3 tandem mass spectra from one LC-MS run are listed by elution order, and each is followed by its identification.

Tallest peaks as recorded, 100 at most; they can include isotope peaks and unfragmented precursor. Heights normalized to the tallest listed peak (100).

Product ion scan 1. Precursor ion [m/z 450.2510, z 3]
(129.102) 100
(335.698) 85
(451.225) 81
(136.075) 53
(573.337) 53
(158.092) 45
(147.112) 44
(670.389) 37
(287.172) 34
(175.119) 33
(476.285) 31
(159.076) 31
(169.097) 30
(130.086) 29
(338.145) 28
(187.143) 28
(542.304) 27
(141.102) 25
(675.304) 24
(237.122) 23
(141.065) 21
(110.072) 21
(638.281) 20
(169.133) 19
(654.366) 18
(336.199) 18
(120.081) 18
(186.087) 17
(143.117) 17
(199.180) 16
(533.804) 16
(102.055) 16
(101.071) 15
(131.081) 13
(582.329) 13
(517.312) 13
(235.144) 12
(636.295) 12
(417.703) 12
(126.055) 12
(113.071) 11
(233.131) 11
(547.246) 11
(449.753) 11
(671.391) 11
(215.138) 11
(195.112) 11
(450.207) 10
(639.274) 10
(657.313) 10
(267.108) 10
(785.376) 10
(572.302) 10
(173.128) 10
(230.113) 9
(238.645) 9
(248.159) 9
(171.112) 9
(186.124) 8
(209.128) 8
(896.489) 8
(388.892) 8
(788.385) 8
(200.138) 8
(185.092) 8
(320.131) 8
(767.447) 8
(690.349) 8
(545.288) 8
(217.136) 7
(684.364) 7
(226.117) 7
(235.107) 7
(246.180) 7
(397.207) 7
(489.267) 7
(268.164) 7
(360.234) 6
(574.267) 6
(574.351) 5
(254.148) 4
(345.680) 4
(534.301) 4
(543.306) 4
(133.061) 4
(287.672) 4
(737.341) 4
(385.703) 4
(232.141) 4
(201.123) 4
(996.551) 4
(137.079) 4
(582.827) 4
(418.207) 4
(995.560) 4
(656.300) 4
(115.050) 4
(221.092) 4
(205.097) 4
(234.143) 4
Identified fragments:
147.11 y1
517.31 y5
654.37 y6
767.45 y7
896.49 y8
995.56 y9
533.80 y10^2
582.33 y11^2
186.09 b2
129.10 y1-H2O
130.09 y1-NH3
158.09 a2
102.06 imm E
110.07 imm H
534.30 y10^2 iso1
582.83 y11^2 iso1
Best match: NAPAVELHGNAKK
Certainty: 99%
Could also be: n/a
Error: +3.9 ppm

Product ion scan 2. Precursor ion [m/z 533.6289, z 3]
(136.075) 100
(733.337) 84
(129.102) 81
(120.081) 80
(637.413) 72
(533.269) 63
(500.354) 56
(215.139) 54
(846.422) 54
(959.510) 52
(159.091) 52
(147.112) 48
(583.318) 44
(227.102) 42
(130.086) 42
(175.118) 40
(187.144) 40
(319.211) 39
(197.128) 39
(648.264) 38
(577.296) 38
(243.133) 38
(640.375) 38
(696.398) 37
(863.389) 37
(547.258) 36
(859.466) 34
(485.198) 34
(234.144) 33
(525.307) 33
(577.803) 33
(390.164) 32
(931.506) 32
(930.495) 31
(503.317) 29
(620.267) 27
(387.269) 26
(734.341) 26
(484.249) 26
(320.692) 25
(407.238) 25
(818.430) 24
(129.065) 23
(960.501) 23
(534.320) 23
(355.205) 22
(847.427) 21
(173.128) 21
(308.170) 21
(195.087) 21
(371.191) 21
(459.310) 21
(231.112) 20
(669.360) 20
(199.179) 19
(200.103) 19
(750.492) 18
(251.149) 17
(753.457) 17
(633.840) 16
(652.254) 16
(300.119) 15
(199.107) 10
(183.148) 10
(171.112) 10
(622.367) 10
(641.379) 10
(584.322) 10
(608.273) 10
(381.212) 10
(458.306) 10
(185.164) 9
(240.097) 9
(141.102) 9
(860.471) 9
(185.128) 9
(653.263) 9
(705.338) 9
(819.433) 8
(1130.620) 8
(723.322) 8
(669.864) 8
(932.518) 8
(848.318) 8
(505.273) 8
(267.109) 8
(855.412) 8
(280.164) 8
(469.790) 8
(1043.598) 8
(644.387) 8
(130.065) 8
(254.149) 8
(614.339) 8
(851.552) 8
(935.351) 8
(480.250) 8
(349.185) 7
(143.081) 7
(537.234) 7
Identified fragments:
147.11 y1
234.14 y2
503.32 y5
640.38 y6
320.69 y6^2
753.46 y7
547.26 b4
733.34 b5
846.42 b6
959.51 b7
577.30 b9^2
633.84 b10^2
129.10 y1-H2O
130.09 y1-NH3
215.14 y4-NH3^2
622.37 y6-H2O
818.43 a6
931.51 a7
308.17 internal-LHG
407.24 internal-HGLV
120.08 imm F
159.09 imm W
577.80 b9^2 iso1
641.38 y6 iso1
734.34 b5 iso1
819.43 a6 iso1
847.43 b6 iso1
Best match: NREFWILHGLVSK
Certainty: 90%
Could also be: n/a
Error: -5.0 ppm

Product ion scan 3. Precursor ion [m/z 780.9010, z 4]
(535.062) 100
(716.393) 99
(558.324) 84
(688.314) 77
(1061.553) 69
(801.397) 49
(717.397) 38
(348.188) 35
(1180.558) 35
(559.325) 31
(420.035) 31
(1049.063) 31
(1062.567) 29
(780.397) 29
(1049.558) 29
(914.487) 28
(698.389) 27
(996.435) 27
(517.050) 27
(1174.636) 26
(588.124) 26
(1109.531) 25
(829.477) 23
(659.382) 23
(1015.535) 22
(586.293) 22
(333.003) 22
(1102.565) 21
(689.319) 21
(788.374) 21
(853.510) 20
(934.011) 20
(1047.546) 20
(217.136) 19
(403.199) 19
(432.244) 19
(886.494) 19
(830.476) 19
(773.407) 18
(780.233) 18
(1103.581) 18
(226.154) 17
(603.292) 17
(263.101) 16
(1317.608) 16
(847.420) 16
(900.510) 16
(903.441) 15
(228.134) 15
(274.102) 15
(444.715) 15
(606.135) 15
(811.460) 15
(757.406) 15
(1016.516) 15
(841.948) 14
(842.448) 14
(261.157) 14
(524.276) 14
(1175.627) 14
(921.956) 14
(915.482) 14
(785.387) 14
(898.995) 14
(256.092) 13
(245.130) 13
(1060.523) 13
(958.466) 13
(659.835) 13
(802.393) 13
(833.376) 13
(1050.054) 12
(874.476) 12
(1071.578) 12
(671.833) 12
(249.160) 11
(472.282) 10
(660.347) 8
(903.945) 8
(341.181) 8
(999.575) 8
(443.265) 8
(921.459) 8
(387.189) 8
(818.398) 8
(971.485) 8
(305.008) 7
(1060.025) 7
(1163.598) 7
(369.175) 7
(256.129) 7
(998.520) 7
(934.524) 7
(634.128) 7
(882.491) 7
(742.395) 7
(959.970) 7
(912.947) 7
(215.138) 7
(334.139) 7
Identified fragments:
261.16 y2
348.19 y3
558.32 y5
659.38 y6
716.39 y7
829.48 y8
900.51 y9
1015.54 y10
742.40 b13^2
443.27 y4-H2O
698.39 y7-H2O
811.46 y8-H2O
882.49 y9-H2O
998.52 y10-NH3
659.84 b12-H2O^2
921.46 b17-H2O^2
921.96 b17-NH3^2
971.49 b18-NH3^2
256.13 internal-GTP
334.14 internal-FDA
559.33 y5 iso1
717.40 y7 iso1
830.48 y8 iso1
Best match: QKHSIDLIASENFTSTSVFDALGTPLSNK
Certainty: 90%
Could also be: n/a
Error: -0.8 ppm

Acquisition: Organism: Saccharomyces cerevisiae. Sample conditions: material: whole cell lysate, affinity pulldown eluate; medium: YPD; time: mid-exponential phase. Proteolytic enzyme: trypsin. Acquisition was done on Q Exactive.